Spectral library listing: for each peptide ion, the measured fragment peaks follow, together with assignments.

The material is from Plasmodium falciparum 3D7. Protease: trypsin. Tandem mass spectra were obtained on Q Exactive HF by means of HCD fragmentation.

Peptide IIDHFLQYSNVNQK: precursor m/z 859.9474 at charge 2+
(120.081 17) <imm F>,
(129.102 47) <y1-H2O>,
(130.086 26) <y1-NH3>,
(136.075 52) <imm Y>,
(147.076 35),
(147.113 31) <y1>,
(173.044 19),
(175.118 23),
(198.087 20),
(199.180 48) <a2>,
(202.082 34) <internal-SN>,
(213.159 17),
(214.119 16) <internal-NV>,
(216.098 32),
(217.082 17),
(219.779 78),
(219.807 54),
(225.098 36) <internal-DH-CO>,
(234.107 22),
(242.148 17) <internal-LQ>,
(243.108 26) <internal-NQ>,
(244.092 17),
(253.092 63) <internal-DH>,
(257.160 26) <y2-H2O>,
(258.144 69) <y2-NH3>,
(275.172 28) <y2>,
(285.133 22) <internal-HF>,
(355.160 31),
(366.176 20) <internal-IDH>,
(372.188 33) <y3-NH3>,
(389.213 86) <y3>,
(394.170 21),
(400.159 52) <internal-DHF>,
(427.184 24),
(451.266 61) <a4>,
(479.260 68) <b4>,
(488.283 17) <y4>,
(497.084 45),
(513.243 37) <internal-IDHF>,
(545.050 36),
(598.339 56),
(626.330 100) <b5>,
(689.355 59) <y6>,
(706.319 20),
(719.356 19),
(739.415 50) <b6>,
(820.417 20),
(835.385 20) <y7-NH3>,
(850.418 18),
(852.418 49) <y7>,
(867.469 53) <b7>,
(906.427 17),
(934.458 45),
(963.447 23) <y8-NH3>,
(980.474 25) <y8>,
(1030.539 44) <b8>,
(1031.521 17),
(1047.544 39),
(1093.558 67) <y9>,
(1231.594 25) <b10>,
(1240.655 31),
(1330.654 26) <b11>,
(1389.636 39),
(1476.704 17)
Probability correct: 99%

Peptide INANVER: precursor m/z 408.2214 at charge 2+
(60.045 2),
(69.071 5),
(70.066 9),
(72.081 11) <imm V>,
(74.061 3),
(75.056 5),
(84.045 7) <imm E-H2O>,
(84.081 13),
(86.097 100) <imm L/I>,
(87.056 3) <imm N>,
(88.040 4),
(101.071 3),
(102.055 5) <imm E>,
(110.071 4),
(120.081 6),
(129.066 3),
(129.102 13),
(130.087 4),
(136.076 4),
(141.066 2),
(143.118 44),
(147.113 4),
(155.081 2),
(158.092 4) <y1-NH3>,
(171.113 9),
(175.119 17) <y1>,
(177.103 2),
(183.113 5),
(186.087 4) <internal-NA>,
(205.097 2),
(211.107 3) <b2-NH3>,
(226.117 3),
(228.134 7) <b2>,
(236.138 2),
(240.097 6),
(244.129 2),
(257.160 4),
(258.108 2),
(258.144 4),
(261.155 4),
(267.113 2),
(272.134 5),
(287.136 2) <y2-NH3>,
(289.162 6),
(304.160 2) <y2>,
(351.164 2),
(354.178 2),
(388.231 6),
(389.212 5),
(403.229 3) <y3>,
(416.257 2),
(488.281 3),
(499.258 2) <y4-H2O>,
(513.313 3),
(516.291 7),
(517.278 5) <y4>,
(559.319 6),
(570.332 3),
(588.312 12) <y5>,
(627.318 4),
(645.332 15),
(685.327 5) <y6-NH3>,
(702.353 13) <y6>,
(747.307 2)
Probability correct: 99%

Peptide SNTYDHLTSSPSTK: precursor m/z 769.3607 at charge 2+
(110.072 62) <imm H>,
(126.055 11),
(127.039 60),
(129.102 68) <y1-H2O>,
(130.086 46) <y1-NH3>,
(136.075 24) <imm Y>,
(138.055 43),
(145.050 50),
(147.113 48) <y1>,
(157.061 13),
(157.097 15),
(163.060 42),
(168.066 19),
(185.055 10) <b2-NH3>,
(202.082 86) <b2>,
(204.086 24),
(219.784 44),
(219.811 41),
(223.155 19) <internal-HL-CO>,
(230.150 19) <y2-H2O>,
(248.160 57) <y2>,
(251.151 29) <internal-HL>,
(253.094 13) <internal-DH>,
(268.130 12),
(275.134 14) <a3>,
(285.118 36) <b3-H2O>,
(303.130 47) <b3>,
(335.192 20) <y3>,
(380.145 12) <internal-TYD>,
(414.237 10) <y4-H2O>,
(419.078 12),
(432.245 100) <y4>,
(479.255 20) <y9²⁺>,
(519.277 36) <y5>,
(606.310 30) <y6>,
(618.300 13) <y11²⁺>,
(630.296 10),
(668.824 22) <y12²⁺>,
(675.290 18),
(689.347 11) <y7-H2O>,
(690.281 26) <a6>,
(700.270 12) <b6-H2O>,
(707.359 94) <y7>,
(718.280 46) <b6>,
(731.325 12),
(751.349 18),
(760.363 21) <p-H2O²⁺>,
(760.850 21) <p-NH3²⁺>,
(803.370 19) <a7>,
(820.440 57) <y8>,
(831.359 35) <b7>,
(914.405 14) <b8-H2O>,
(932.415 21) <b8>,
(957.504 53) <y9>,
(958.494 17),
(1001.425 12) <b9-H2O>,
(1070.458 17),
(1072.528 41) <y10>,
(1088.453 28) <b10-H2O>,
(1089.484 23),
(1090.019 13),
(1106.463 22) <b10>,
(1235.596 20) <y11>,
(1336.621 13) <y12>
Probability correct: 99%

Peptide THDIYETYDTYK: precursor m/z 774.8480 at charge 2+
(109.028 7),
(110.071 38) <imm H>,
(122.071 9),
(127.039 9),
(129.102 34) <y1-H2O>,
(130.086 18) <y1-NH3>,
(133.060 7),
(136.075 51) <imm Y>,
(147.112 33) <y1>,
(150.066 6),
(166.061 16),
(167.093 28),
(169.097 6),
(173.044 10),
(175.119 12),
(181.096 6),
(187.144 12),
(195.088 44),
(201.123 8) <internal-DI-CO>,
(211.120 15) <a2>,
(215.139 13),
(217.082 10) <internal-DT>,
(221.103 7) <b2-H2O>,
(222.087 22),
(229.117 9) <internal-DI>,
(237.122 13) <internal-TY-CO>,
(239.113 100) <b2>,
(253.093 20) <internal-HD>,
(265.118 8) <internal-TY>,
(279.098 6) <internal-YD>,
(293.112 8) <internal-YE>,
(310.175 21) <y2>,
(336.129 14) <b3-H2O>,
(346.089 8),
(354.140 75) <b3>,
(362.134 7) <internal-TYD-H2O>,
(378.121 6),
(380.146 14) <internal-TYD>,
(392.182 7) <internal-DIY>,
(394.165 13),
(411.224 26) <y3>,
(413.166 10),
(439.229 11) <a4>,
(457.274 8),
(467.224 18) <b4>,
(526.251 20) <y4>,
(542.214 6),
(560.229 6),
(592.215 6),
(622.271 6),
(630.274 6),
(689.316 8) <y5>,
(724.321 11) <y11²⁺>,
(748.795 10),
(759.327 8) <b6>,
(790.364 17) <y6>,
(860.377 6) <b7>,
(909.485 8),
(910.488 12),
(919.405 16) <y7>,
(1082.468 29) <y8>,
(1138.464 6) <b9>,
(1195.550 15) <y9>,
(1310.570 28) <y10>
Probability correct: 99%